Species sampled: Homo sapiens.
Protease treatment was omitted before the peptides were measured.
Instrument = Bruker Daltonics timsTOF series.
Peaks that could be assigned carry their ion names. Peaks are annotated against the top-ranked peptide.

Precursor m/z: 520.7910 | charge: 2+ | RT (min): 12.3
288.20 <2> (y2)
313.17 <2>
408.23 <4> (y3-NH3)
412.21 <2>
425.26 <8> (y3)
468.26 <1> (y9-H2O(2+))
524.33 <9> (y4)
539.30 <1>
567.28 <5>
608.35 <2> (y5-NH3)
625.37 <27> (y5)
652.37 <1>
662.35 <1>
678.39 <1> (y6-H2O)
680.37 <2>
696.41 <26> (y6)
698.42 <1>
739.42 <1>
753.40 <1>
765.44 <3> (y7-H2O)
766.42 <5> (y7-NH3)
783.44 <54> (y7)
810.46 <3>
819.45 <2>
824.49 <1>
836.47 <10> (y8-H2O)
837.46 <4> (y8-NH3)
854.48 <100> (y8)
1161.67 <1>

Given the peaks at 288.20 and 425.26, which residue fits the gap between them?
The two peaks differ by 137.06; this matches histidine (H), residue mass 137.06.

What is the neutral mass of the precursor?
1039.567 Da, calculated as (m/z − 1.00728) × 2.

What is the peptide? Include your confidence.
SVASATVHIR - secure